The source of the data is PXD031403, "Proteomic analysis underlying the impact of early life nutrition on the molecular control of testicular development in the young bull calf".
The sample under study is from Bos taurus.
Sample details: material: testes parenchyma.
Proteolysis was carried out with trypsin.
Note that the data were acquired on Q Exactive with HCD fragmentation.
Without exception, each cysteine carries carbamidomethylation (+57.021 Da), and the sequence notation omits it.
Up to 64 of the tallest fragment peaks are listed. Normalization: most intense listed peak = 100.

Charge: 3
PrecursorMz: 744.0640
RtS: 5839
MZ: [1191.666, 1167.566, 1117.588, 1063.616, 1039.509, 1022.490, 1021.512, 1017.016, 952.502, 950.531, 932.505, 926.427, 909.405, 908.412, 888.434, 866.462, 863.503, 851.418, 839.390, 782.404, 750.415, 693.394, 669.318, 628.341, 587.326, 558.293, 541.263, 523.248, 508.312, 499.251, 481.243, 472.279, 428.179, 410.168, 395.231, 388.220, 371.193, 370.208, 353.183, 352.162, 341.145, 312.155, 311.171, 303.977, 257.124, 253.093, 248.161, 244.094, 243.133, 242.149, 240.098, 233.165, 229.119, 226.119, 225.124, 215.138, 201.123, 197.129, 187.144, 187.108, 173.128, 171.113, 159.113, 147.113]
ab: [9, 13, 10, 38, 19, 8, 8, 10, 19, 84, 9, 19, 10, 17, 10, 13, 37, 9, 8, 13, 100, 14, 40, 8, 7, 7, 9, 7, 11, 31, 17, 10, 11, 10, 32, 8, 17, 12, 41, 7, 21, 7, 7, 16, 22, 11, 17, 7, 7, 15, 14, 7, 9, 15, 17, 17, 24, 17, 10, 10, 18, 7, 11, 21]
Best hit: ELQQPQDSLQLSLGNALFTK
Posterior probability: 99%
PTMs: none; Formula: C98H160N26O33; Monoisotopic mass: 2229.1641 Da; Precursor error: +2.7 ppm; Backbone bonds with an ion: 15 of 19; Source protein: Plasma serine protease inhibitor (SERPINA5, Q9N2I2); Position in protein: 113-132; Protein's organism: Bos taurus; Measured neutral mass: 2229.170 Da; Residues whose order the peaks leave open: E1-L2, P5-D7, N15-A16
Labelled peaks: 147.11 y1; 248.16 y2; 395.23 y3; 508.31 y4; 693.39 y6; 750.42 y7; 863.50 y8; 950.53 y9; 1063.62 y10; 1191.67 y11; 866.46 y16(2+); 243.13 b2; 371.19 b3; 499.25 b4; 839.39 b7; 926.43 b8; 1039.51 b9; 1167.57 b10; 225.12 b2-H2O; 353.18 b3-H2O; 481.24 b4-H2O; 908.41 b8-H2O; 909.41 b8-NH3; 1022.49 b9-NH3; 215.14 a2; 171.11 int. LG; 173.13 int. SL-CO; 201.12 int. SL; 226.12 int. QP; 242.15 int. LQ; 244.09 int. QD; 257.12 int. QQ; 341.15 int. PQD; 370.21 int. LQQ; 428.18 int. PQDS; 541.26 int. PQDSL; 669.32 int. PQDSLQ